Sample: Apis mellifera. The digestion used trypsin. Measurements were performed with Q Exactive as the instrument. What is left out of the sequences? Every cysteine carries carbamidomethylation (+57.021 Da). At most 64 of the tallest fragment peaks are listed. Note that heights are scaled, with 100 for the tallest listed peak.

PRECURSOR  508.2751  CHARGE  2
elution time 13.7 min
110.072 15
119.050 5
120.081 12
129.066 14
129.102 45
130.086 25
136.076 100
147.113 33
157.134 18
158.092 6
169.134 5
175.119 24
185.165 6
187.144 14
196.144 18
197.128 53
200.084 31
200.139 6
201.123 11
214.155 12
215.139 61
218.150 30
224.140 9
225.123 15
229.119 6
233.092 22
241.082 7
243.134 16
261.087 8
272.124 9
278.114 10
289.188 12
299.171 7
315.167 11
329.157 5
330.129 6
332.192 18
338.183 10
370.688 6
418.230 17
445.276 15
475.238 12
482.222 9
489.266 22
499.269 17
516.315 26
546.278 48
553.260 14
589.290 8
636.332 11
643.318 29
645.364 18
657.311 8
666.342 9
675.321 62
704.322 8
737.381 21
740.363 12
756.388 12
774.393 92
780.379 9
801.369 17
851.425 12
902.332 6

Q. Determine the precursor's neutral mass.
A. Neutral mass: 1014.536 Da; formula: (m/z − 1.00728) × 2.

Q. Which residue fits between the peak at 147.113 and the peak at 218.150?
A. The gap equals 71.037 and corresponds to alanine (A), which has a residue mass of 71.037.

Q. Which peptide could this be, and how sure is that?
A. QLEEALNAK
Match probability: 99%

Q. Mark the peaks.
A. y7 at 774.393 | y1-H2O at 129.102 | y1 at 147.113 | y2 at 218.150 | y5 at 516.315 | y1-NH3 at 130.086 | y6 at 645.364 | y3 at 332.192 | parent-H2O^2 at 499.269 | b2-NH3 at 225.123 | y4 at 445.276 | b5-H2O at 553.260 | b8-H2O at 851.425 | y7-H2O at 756.388 | a2 at 214.155 | y2-NH3 at 201.123 | y3-NH3 at 315.167 | b4-H2O at 482.222 | b7-H2O at 780.379 | b6-H2O at 666.342 | b2-H2O at 224.140 | int. ALN at 299.171 | int. EEA at 330.129 | y2-H2O at 200.139
Likely co-fragmented peptide: YNTFAEAAK, 2+, precursor 507.75. Ions: b2 at 278.114 | y3 at 289.188 | y4 at 418.230 | y5 at 489.266 | y6 at 636.332 | y7 at 737.381